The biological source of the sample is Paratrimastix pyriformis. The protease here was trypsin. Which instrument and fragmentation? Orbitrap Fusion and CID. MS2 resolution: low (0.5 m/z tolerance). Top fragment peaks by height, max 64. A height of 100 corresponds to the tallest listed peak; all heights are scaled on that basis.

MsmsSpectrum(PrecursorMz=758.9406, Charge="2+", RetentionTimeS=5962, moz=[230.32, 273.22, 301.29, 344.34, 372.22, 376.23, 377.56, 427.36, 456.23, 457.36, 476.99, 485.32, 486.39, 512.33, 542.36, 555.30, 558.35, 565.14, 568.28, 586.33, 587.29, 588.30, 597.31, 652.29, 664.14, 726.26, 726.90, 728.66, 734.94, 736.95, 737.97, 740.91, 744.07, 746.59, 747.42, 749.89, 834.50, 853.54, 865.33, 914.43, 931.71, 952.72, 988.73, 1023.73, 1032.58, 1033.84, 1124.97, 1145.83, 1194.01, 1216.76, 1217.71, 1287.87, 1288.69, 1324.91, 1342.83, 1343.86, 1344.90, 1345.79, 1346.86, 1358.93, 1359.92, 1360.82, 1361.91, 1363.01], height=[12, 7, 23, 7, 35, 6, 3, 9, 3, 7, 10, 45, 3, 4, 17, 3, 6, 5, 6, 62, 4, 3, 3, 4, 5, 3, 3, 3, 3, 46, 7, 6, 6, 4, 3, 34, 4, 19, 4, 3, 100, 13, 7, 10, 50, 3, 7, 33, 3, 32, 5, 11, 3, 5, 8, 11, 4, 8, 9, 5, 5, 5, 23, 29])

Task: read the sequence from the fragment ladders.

Converting the precursor at m/z 758.9406 (2+) to neutral mass gives 1515.867 Da.

y ions, from the C-terminus, starting at water plus a proton (19.018):
y? 834.50: +815.48 = an unread stretch
y? 931.71: +97.21 = P
y? 1032.58: +100.87 = T
y? 1145.83: +113.25 = L/I
y? 1216.76: +70.93 = A
MH+ exceeds the last y ion by 300.11, corresponding to A with the terminal +229.16

b ions: N-terminus first, starting mass one proton (1.007):
b1 301.29: +300.28 = A with the terminal +229.16
b2 372.22: +70.93 = A
b3 485.32: +113.10 = L/I
b4 586.33: +101.01 = T
b? 853.54: +267.21 = an unread stretch
b? 952.72: +99.18 = V
b? 1023.73: +71.01 = A
b? 1342.83: +319.10 = a gap that could be R + Y
MH+ less water exceeds the last b ion by 156.03, corresponding to R

Across the two ladders, b 853.54 to the complement of y 834.50: 170.16 = a gap that could be A + V, or G + L/I

The steps fix [TMT6plex]-AALTP[170.16 Da]VA[319.10 Da]R, where a mass stands for residues that they leave open. Mass does not tell L from I, so L stands for either.

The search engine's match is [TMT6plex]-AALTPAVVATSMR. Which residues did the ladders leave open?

170.16 = AV (calculated 170.106)
319.10 = TSM (calculated 319.120)
Peptide mass: 1515.865 Da (calculated).

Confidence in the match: 99%
Interpreted peaks:
| m/z | ion |
|---|---|
| 931.71 | y9 |
| 586.33 | b4 |
| 1032.58 | y10 |
| 485.32 | b3 |
| 372.22 | b2 |
| 749.89 | p-18(2+) |
| 1145.83 | y11 |
| 1216.76 | y12 |
| 301.29 | b1 |
| 853.54 | b7 |
| 952.72 | b8 |
| 1023.73 | b9 |
| 1342.83 | b12 |
| 344.34 | a2 |
| 273.22 | a1 |
| 457.36 | a3 |
| 376.23 | y3-17 |
| 558.35 | a4 |
| 1217.71 | y12 13C |
| 1324.91 | b12-18 |
| 746.59 | y7-17 |
| 834.50 | y8 |
| 587.29 | b4 13C |
| 486.39 | b3 13C |